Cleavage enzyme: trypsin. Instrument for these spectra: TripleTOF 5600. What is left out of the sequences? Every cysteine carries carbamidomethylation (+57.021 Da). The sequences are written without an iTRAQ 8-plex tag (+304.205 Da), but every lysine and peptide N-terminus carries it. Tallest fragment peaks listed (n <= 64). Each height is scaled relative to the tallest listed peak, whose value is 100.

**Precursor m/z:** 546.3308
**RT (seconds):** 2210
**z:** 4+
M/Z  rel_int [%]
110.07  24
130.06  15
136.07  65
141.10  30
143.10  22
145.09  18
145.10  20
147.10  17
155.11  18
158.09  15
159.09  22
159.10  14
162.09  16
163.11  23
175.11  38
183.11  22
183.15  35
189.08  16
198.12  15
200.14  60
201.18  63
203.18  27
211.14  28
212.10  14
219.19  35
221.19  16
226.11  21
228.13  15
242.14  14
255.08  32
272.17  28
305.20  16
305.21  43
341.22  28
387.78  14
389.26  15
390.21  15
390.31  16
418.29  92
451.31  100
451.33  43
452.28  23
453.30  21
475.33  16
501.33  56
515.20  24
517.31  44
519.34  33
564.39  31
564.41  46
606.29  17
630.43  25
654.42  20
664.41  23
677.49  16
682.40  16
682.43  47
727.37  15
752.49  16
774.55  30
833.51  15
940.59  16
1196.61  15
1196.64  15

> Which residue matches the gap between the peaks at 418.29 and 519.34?
That is a gap of 101.05, so it matches threonine (T) (residue mass 101.05).

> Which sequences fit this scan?
ITYPQSSDVIPLLK, probability 99%

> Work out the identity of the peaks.
y4++ (387.78); b1 (418.29); y1 (451.31); b2-H2O (501.33); b2 (519.34); y2 (564.41); a3 (654.42); y3 (677.49); b3 (682.40); y4 (774.55); b8 (1196.61)

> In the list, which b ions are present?
b1, b2, b3 and b8.

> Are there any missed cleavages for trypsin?
No missed cleavages.

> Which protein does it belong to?
SMC hinge domain-containing protein (Ahy_A07g031603, A0A445C4G7), residues 573 to 586.

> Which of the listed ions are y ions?
y1, y2, y3 and y4.